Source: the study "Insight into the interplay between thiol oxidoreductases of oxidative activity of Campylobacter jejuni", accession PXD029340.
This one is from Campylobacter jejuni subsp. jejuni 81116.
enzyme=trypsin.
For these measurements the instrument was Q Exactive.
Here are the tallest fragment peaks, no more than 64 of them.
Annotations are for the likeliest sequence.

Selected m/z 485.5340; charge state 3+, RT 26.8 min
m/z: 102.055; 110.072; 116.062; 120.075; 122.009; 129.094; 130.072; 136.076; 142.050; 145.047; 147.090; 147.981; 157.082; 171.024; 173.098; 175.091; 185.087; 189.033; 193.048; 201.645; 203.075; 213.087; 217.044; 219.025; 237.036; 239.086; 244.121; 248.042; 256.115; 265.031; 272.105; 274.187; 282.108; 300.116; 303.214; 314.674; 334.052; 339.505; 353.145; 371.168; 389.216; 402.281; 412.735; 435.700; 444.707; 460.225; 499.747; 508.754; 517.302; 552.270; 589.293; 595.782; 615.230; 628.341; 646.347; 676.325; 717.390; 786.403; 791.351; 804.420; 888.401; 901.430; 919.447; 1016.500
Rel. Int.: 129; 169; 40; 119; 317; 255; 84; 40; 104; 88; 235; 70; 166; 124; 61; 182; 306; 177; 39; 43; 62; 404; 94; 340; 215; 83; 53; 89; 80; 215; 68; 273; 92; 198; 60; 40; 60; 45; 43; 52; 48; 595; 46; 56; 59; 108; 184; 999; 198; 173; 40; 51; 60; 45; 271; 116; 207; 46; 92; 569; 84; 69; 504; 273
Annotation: 303.214 y2 +RK, 402.281 y3 +V, 201.645 y3²⁺, 646.347 y5 +ED, 717.390 y6 +A, 804.420 y7 +S, 919.447 y8 +D, 460.225 y8²⁺, 1016.500 y9 +P, 508.754 y9²⁺, 552.270 y10²⁺ +S, 595.782 y11²⁺ +S, 265.031 b2 +C(mmts)D, 628.341 y5-H2O, 314.674 y5-H2O²⁺, 786.403 y7-H2O, 901.430 y8-H2O, 499.747 y9-H2O²⁺, 334.052 b3-H2O, 122.009 a1, 237.036 a2, 213.087 int PD, 102.055 immonium E
Shortlist:
1) C(mmts)DSSPDSAEDVRK, 99%
Modifications: methylthio (MMTS) blocking on C1; Chemical formula: C55H91N17O25S2; Monoisotopic mass: 1453.5813 Da; Mass error: -0.8 ppm; Matched intensity: 55%; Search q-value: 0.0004; From protein: Alpha-2-HS-glycoprotein (AHSG, P12763); Protein positions: 132-144; Organism: Bos taurus; Order not shown by the fragments: C1-D2, E9-D10, R12-K13